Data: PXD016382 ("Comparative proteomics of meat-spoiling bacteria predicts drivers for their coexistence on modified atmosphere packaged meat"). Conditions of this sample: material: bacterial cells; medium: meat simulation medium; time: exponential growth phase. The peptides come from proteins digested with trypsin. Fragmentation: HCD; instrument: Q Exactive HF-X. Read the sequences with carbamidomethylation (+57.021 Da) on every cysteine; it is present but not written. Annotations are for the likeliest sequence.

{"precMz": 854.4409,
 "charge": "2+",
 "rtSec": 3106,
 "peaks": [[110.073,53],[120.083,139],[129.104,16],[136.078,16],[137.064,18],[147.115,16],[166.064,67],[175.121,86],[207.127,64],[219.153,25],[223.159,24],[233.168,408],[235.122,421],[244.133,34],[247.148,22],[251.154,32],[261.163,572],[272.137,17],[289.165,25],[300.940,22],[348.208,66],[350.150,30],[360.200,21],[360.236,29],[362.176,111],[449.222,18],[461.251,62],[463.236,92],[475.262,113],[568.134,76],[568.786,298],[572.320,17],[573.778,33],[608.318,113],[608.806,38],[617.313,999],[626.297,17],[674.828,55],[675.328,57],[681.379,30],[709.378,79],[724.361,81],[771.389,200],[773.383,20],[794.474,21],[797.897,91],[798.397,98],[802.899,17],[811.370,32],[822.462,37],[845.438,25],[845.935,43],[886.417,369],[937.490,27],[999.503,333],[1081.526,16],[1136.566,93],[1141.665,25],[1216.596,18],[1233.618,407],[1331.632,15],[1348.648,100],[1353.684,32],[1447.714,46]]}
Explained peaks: 175.121: y1; 289.165: y2; 360.200: y3; 461.251: y4; 608.318: y5; 771.389: y6; 886.417: y7; 999.503: y8; 1136.566: y9; 568.786: y9^2+; 1233.618: y10; 617.313: y10^2+; 1348.648: y11; 1447.714: y12; 724.361: y12^2+; 797.897: y13^2+; 261.163: b2; 360.236: b3; 475.262: b4; 572.320: b5; 709.378: b6; 822.462: b7; 937.490: b8; 272.137: y2-NH3; 1216.596: y10-NH3; 233.168: a2; 681.379: a6; 845.438: parent-H2O^2+; 207.127: PH-CO internal; 219.153: FV-CO internal; 223.159: HI-CO internal; 235.122: PH internal; 247.148: FV internal; 251.154: HI internal; 348.208: PHI internal; 350.150: DPH internal; 362.176: FVD internal; 449.222: VDPH internal; 463.236: DPHI internal; 626.297: PHIDY internal; 110.073: imm. H; 120.083: imm. F; 136.078: imm. Y; 798.397: y13^2+ isotope; 845.935: parent-H2O^2+ isotope
ID: IFVDPHIDYFTANR, probability 0.99
Elemental formula: C80H114N20O22 | Calculated mass: 1706.8417 Da | Precursor mass error: +15.0 ppm | Bond coverage: 13 of 13 | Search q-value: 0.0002 | Protein match: DNA-binding response regulator (BTBSAS_60094, A0A1D2KG87) | Residues: 117-130 | Taxon: Brochothrix thermosphacta | Observed mass: 1706.867 Da